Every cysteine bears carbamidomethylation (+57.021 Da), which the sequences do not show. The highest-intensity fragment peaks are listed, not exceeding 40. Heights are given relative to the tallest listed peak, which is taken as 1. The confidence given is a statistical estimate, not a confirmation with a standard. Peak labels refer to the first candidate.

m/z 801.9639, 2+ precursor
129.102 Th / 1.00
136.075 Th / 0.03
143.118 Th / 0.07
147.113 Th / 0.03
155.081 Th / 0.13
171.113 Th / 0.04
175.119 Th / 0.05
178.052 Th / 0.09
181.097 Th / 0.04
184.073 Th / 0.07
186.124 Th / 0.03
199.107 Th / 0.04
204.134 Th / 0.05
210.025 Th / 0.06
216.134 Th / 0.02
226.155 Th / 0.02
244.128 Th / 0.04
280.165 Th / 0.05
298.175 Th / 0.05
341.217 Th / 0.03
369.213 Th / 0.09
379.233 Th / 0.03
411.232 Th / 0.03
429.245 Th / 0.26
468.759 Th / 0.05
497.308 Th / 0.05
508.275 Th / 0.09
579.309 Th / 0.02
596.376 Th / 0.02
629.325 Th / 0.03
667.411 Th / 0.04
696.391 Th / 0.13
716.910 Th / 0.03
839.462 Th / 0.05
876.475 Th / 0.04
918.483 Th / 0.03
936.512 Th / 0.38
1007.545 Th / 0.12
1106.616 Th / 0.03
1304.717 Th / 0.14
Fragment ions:
147.113 y1 +K
204.134 y2 +G
429.245 y5 +PGA
629.325 y7 +AE
839.462 y9 +PL
936.512 y10 +P
468.759 y10++
1007.545 y11 +A
1106.616 y12 +V
1304.717 y14 +PT
716.910 y15++ +K
171.113 b2 +AV
497.308 b5 +KPT
596.376 b6 +V
667.411 b7 +A
129.102 y1-H2O
186.124 y2-H2O
411.232 y9-H2O++
379.233 b4-NH3
143.118 a2
155.081 PG internal
181.097 PT-H2O internal
199.107 PT internal
226.155 KP internal
280.165 PTV-H2O internal
298.175 PTV internal
369.213 PTVA internal
508.275 PPLAE internal
Peptide call: AVKPTVAPPLAEPGAGK (confident)
PTMs: none | Elemental formula: C73H123N19O21 | Precursor error: -0.5 ppm | Matched intensity: 83% | Protein match: Dihydrolipoyllysine-residue succinyltransferase component of 2-oxoglutarate dehydrogenase complex, mitochondrial (DLST, P36957) | Protein positions: 201-217 | Precursor neutral mass: 1601.913 Da | Residues whose order the peaks leave open: A1-V2, P4-T5, P9-L10, A11-E12, P13-A15

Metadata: Source organism: Homo sapiens. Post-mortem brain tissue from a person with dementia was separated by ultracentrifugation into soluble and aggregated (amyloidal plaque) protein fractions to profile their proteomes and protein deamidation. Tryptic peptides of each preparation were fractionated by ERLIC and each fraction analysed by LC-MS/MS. Sample details: run type: fraction series; material: post-mortem brain tissue; clinical group: dementia; fraction: ERLIC fraction 03. Fragmentation method: HCD.